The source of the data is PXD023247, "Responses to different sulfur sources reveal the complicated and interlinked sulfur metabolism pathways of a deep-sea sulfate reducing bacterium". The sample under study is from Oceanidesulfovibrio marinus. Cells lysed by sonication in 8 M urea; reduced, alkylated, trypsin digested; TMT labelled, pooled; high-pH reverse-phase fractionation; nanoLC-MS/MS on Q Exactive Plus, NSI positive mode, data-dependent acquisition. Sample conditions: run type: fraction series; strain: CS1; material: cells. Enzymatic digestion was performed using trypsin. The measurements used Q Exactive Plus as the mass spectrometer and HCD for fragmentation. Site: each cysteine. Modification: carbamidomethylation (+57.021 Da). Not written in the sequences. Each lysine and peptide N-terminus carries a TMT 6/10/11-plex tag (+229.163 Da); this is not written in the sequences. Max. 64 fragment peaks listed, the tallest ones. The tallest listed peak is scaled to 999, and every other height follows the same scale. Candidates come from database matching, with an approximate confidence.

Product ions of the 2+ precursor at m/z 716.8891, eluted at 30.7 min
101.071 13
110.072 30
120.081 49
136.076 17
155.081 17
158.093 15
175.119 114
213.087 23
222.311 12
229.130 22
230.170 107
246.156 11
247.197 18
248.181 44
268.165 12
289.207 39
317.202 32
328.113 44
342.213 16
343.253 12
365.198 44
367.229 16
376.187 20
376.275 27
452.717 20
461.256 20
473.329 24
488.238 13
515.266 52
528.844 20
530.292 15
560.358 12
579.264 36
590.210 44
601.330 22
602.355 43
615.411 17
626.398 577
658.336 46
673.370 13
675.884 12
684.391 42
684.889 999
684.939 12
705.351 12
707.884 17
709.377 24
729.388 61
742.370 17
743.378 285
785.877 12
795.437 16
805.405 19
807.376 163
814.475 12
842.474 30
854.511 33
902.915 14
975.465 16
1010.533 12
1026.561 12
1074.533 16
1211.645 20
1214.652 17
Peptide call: SM[Oxidation]DLDPAVIAR - 0.99
Mods: oxidation on M2
Residues the ladder does not order: M2-D3, L4-D5, P6-A7
Annotation: 158.093 [y1-NH3], 175.119 [y1], 229.130 [y2-NH3], 230.170 [tag ion], 246.156 [y2], 268.165 [internal-PAV], 289.207 [a1], 317.202 [b1], 342.213 [y3-NH3], 515.266 [b3-CH4SO], 579.264 [b3], 626.398 [y6], 684.889 [prec-CH4SO++], 707.884 [prec-H2O++], 743.378 [b5-CH4SO], 807.376 [b5], 854.511 [y8], 975.465 [b7], 1010.533 [b8-CH4SO], 1074.533 [b8]